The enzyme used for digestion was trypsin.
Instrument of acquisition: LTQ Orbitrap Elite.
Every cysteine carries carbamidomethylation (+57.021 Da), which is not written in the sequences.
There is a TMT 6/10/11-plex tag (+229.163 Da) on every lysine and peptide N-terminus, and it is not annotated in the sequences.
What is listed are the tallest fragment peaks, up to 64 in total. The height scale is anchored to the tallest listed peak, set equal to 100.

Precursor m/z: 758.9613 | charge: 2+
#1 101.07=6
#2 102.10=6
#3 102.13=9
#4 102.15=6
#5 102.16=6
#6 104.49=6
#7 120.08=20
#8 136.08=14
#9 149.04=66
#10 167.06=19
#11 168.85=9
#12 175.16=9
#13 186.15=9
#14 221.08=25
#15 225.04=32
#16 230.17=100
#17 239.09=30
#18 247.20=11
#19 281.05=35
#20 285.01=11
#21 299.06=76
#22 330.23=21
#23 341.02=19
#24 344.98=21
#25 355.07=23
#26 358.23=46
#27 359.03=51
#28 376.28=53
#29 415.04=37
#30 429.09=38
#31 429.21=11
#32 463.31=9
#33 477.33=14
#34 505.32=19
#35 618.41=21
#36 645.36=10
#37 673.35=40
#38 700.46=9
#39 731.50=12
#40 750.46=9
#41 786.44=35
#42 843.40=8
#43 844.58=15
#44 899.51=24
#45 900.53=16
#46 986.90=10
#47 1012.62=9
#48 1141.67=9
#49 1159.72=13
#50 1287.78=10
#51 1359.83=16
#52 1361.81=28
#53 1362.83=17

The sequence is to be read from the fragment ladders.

The precursor is at m/z 758.9613, its charge is 2+, and its neutral mass is 1515.908 Da.

y series | from C-terminus | start H2O + H+ (19.018):
y1 376.28: +357.26 = K(+229.16)
y2 505.32: +129.04 = E
y3 618.41: +113.09 = L/I
y4 731.50: +113.09 = L/I
y5 844.58: +113.08 = L/I
y7 1159.72: +315.14 = a gap that could be E + W
Step from the final y ion to the whole peptide (MH+): 357.20 = Q with the terminal +229.16

Beginning at a proton (1.007), read the b ions from the N-terminus:
b1 358.23: +357.22 = Q with the terminal +229.16
b3 673.35: +315.12 = a gap that could be E + W
b4 786.44: +113.09 = L/I
b5 899.51: +113.07 = L/I
From the end of the b ladder to the whole peptide (MH+, less water): 599.39 = an unread stretch

Combined: Q{315.12}LLLEK. These steps give only the mass of each gap. Leu and Ile weigh the same, so both are written L.

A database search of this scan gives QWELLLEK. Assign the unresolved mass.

315.12 = WE (calculated 315.122)
Calculated mass 1515.907 Da; observed 1515.908 Da.

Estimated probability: 99%
Peaks accounted for:
230.17,whole tag
376.28,y1
358.23,b1
673.35,b3
786.44,b4
899.51,b5
330.23,a1
618.41,y3
505.32,y2
844.58,y5
1159.72,y7
731.50,y4
429.21,int(WEL)
645.36,a3
1012.62,b6
750.46,prec-NH3++
1141.67,y7-H2O
101.07,Imm-Q